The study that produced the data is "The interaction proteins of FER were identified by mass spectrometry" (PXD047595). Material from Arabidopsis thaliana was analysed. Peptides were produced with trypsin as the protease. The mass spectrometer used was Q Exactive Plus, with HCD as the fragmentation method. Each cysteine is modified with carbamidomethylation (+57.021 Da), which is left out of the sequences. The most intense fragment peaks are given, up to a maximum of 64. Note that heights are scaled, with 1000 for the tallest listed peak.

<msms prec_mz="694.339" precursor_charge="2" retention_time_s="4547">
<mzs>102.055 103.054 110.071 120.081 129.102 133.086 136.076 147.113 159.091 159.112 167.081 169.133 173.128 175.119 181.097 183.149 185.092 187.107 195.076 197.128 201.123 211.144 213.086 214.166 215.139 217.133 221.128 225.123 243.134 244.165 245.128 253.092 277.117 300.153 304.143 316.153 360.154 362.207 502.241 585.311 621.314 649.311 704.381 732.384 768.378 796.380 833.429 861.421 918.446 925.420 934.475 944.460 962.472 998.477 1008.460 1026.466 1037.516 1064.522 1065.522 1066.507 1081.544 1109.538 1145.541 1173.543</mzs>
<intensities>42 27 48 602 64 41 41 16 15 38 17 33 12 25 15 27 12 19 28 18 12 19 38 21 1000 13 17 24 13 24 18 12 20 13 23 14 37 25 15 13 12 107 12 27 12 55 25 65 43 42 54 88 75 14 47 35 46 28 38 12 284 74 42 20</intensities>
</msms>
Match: RM(+15.99)PTFFETFPV (confidence 99%)
Modified residues: oxidation on M2; Formula: C66H94N14O17S; Calculated mass: 1386.6642 Da; Matched intensity: 64%; From protein: Photosystem II CP47 reaction center protein (psbB, P56777)
Peak assignments: {"215.139": "y2 +PV", "362.207": "y3 +F", "304.143": "b2 +RM(+15.99)", "502.241": "b4 +PT", "649.311": "b5 +F", "796.380": "b6 +F", "925.420": "b7 +E", "1026.466": "b8 +T", "1173.543": "b9 +F", "197.128": "y2-H2O", "585.311": "b5-CH4SO", "316.153": "b5-H2O++", "732.384": "b6-CH4SO", "861.421": "b7-CH4SO", "962.472": "b8-CH4SO", "1008.460": "b8-H2O", "1109.538": "b9-CH4SO", "621.314": "a5", "998.477": "a8", "1145.541": "a9", "217.133": "internal-FP-CO", "245.128": "internal-FP", "277.117": "internal-FE", "102.055": "immonium E", "120.081": "immonium F"}